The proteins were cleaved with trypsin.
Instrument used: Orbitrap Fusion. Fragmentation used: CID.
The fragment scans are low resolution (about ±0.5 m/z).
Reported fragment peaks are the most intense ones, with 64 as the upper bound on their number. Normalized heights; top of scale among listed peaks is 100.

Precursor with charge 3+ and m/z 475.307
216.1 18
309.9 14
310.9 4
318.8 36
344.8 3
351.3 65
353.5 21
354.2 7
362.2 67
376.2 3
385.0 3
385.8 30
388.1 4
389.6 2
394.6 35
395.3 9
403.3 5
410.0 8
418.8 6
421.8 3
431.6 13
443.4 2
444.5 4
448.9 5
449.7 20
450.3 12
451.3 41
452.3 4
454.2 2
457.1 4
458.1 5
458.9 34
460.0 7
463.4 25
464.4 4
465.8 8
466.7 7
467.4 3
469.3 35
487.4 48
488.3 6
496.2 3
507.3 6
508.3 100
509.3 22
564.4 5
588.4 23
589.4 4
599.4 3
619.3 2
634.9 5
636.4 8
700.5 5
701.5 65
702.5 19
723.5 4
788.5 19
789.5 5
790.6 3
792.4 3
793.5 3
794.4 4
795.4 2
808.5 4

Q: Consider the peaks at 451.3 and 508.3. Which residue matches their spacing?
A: The gap equals 57.0 and corresponds to glycine (G), which has a residue mass of 57.0.

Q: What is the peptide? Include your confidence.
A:
  (tmtpro)-GILISQGK(tmtpro) (0.99)

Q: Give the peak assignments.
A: {"318.8": "y3 2+", "351.3": "b4 2+", "362.2": "y4 2+ or b1", "385.8": "b5-H2O 2+", "394.6": "b5 2+", "418.8": "y5 2+", "449.7": "b6-H2O 2+", "451.3": "y1", "452.3": "y1 iso1", "458.9": "b6 2+", "469.3": "prec-H2O 3+", "487.4": "b7 2+", "508.3": "y2", "509.3": "y2 iso1", "588.4": "b3", "589.4": "b3 iso1", "636.4": "y3", "701.5": "b4", "702.5": "b4 iso1", "723.5": "y4", "788.5": "b5", "789.5": "b5 iso1"}